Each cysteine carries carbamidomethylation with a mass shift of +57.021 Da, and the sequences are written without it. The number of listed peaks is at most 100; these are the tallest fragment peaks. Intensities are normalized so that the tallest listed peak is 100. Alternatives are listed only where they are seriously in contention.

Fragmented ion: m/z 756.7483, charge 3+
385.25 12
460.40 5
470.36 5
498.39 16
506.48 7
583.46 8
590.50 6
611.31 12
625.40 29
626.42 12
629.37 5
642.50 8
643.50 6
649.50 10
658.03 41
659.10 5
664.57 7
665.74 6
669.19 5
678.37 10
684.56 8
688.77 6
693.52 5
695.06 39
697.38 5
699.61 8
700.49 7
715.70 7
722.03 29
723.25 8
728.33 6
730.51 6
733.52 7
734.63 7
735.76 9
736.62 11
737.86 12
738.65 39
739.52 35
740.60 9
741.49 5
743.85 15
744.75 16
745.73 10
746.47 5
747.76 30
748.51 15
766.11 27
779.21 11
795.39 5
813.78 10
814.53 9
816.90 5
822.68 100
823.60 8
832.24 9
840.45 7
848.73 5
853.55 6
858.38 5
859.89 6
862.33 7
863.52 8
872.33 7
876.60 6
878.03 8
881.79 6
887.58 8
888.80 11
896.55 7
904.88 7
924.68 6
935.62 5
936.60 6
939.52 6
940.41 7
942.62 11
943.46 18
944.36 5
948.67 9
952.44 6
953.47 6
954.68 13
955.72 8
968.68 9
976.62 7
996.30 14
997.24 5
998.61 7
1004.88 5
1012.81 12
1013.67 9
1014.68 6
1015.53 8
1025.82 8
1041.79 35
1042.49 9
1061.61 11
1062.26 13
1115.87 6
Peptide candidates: {"FAPPLVISEPQLNECISIIK": "99%"}
Modified residues: only the fixed ones | Elemental formula: C104H170N24O30S | Calculated monoisotopic mass: 2267.2235 Da | Precursor mass error: -0.2 ppm | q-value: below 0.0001 | Residues the ladder does not order: F1-V6, S8-E9, P10-L12, N13-E14, C15-I16, I18-K20
Marked peaks: y4 460.40, b6 625.40, b6 13C 626.42, y11^2 658.03, b13-18^2 695.06, y6 733.52, b7 738.65, y13^2 766.11, y14^2 822.68, b17^2 948.67, b9 954.68, b9 13C 955.72, y8 976.62, b18-18^2 996.30

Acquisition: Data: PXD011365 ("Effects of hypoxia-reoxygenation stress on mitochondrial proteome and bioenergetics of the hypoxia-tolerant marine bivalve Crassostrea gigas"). Sample: Magallana gigas. Protease: trypsin. Fragment m/z values are accurate only to about 0.5.